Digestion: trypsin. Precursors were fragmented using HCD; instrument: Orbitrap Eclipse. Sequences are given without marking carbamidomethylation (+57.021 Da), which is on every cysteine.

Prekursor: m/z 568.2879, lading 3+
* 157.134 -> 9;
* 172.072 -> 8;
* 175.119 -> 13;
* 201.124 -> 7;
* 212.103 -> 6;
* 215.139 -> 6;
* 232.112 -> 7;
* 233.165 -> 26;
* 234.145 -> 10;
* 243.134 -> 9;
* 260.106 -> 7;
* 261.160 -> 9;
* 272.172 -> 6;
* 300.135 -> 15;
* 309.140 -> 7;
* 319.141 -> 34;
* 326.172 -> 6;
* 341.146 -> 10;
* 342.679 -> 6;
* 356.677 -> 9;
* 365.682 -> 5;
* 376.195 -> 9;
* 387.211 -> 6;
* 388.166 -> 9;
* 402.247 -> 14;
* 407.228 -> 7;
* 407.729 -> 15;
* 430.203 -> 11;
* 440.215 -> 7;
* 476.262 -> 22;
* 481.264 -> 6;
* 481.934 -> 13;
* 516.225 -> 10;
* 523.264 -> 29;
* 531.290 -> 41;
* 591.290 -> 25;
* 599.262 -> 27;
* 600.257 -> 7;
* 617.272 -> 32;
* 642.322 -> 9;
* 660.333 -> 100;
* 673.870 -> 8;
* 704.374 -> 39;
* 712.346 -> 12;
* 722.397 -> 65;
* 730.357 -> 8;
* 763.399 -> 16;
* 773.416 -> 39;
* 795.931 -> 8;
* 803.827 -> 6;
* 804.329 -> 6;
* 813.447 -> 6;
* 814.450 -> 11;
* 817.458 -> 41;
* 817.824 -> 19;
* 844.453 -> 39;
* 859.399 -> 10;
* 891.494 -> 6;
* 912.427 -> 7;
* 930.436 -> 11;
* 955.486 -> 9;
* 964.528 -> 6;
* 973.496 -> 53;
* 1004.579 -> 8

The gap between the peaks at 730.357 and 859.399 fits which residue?
For a gap of 129.042, the match is glutamate (E), with residue mass 129.043.

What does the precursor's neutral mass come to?
That works out to 1701.842 Da: (m/z − 1.00728) × 3.

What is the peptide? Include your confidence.
1) CVQQTIEAIEENIR - confident

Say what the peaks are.
175.119  y1
215.139  int TI
232.112  a2
243.134  int IE
260.106  b2
387.211  y6^2+
388.166  b3
402.247  y3
516.225  b4
531.290  y4
599.262  b5-18
617.272  b5
642.322  y5-18
660.333  y5
712.346  b6-18
730.357  b6
763.399  y13-17^2+
773.416  y6
844.453  y7
859.399  b7
912.427  b8-18
930.436  b8
955.486  y8-18
973.496  y8

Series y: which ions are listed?
y1, y3, y4, y5, y6, y7 and y8.

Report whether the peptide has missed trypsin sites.
Zero.

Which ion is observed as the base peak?
m/z 660.333 is y5: the last 5 residues (EENIR), charge 1+.

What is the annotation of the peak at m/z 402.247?
The signal at m/z 402.247 corresponds to y3, namely the last 3 residues (NIR), charge 1+.